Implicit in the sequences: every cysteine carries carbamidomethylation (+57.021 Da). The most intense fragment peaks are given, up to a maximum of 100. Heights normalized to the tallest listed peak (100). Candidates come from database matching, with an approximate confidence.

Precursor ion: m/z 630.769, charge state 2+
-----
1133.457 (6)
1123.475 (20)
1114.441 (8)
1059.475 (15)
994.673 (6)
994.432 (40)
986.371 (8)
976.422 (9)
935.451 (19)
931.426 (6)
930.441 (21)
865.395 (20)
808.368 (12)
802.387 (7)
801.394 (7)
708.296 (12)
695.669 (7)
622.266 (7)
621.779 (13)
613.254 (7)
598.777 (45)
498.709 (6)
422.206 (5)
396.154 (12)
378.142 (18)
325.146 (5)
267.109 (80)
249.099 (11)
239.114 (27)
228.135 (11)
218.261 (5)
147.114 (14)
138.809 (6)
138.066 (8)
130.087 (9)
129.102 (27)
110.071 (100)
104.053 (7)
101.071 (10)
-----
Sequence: HEEGPSAMM[+15.9949]QK (confidence 0.85) / HEEGPSAM[+15.9949]MQK (confidence 0.15)
The site of the modification is ambiguous.
Formula: C50H81N15O19S2
Matched intensity: 76%
Cleavages seen: 8 of 10
Residues whose order the peaks leave open: P5-A7
Annotated peaks (top candidate): 110.071 = imm. H, 267.109 = b2+, 994.432 = y9+, 239.114 = a2+, 129.102 = y1-H2O+, 930.441 = y9-CH4SO+, 865.395 = y8+, 1123.475 = y10+, 378.142 = b3-H2O+, 1059.475 = y10-CH4SO+, 147.114 = y1+, 708.296 = b7+, 396.154 = b3+, 808.368 = y7+, 249.099 = b2-H2O+, 101.071 = imm. Q, 130.087 = y1-NH3+, 976.422 = y9-H2O+, 986.371 = b9+, 1114.441 = b10+, 622.266 = parent-NH3++, 104.053 = imm. M, 801.394 = y8-CH4SO+, 422.206 = y3+

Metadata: Digestion of the proteins employed trypsin. Which instrument and fragmentation? Orbitrap Exploris 480 and HCD.